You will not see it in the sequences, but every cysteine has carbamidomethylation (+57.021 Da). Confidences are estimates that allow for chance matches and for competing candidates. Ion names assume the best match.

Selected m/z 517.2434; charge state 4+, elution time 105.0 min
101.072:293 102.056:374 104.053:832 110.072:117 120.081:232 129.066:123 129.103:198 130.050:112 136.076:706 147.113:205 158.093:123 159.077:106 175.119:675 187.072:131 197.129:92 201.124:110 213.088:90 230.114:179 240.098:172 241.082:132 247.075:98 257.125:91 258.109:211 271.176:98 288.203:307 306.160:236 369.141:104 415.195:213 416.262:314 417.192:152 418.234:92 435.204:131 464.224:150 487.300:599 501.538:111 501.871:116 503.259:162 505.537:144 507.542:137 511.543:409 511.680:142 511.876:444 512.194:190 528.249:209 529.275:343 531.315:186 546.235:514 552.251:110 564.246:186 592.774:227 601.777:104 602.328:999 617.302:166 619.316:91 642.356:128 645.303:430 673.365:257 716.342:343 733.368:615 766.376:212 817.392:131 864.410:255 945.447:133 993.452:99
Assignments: immonium Q 101.072; a1 102.056; immonium M 104.053; y1-NH3 158.093; internal-DA-CO 159.077; y1 175.119; internal-DA 187.072; internal-TQ 230.114; internal-QE-H2O 240.098; internal-MD 247.075; internal-QQ 257.125; internal-QE 258.109; y2-NH3 271.176; y2 288.203; b3 415.195; y3 416.262; internal-REM 417.192; b8-H2O++ 464.224; y4 487.300; b9-H2O++ 528.249; b4 546.235; y9-H2O++ 552.251; b10-H2O++ 592.774; b10++ 601.777; y5 602.328; b5 645.303; b6 716.342; y6 733.368; b7 817.392; y7 864.410; b8 945.447; y8 993.452
Rank 1: EREMVATQQEMMDAQLR
Chance of being right: 99%
PTMs: none | Elemental formula: C82H140N26O30S3 | Calculated monoisotopic mass: 2064.9391 Da | Error: +2.6 ppm | Bonds covered: 14 of 16 | Species: Homo sapiens | Observed mass: 2064.944 Da | Order taken from the database: E1-E3

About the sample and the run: Material from Homo sapiens was analysed. Sample conditions: material: colorectal tissue, microdissected cells (FFPE); clinical group: adenoma. The digest was prepared with trypsin. For these spectra the fragmentation method was HCD.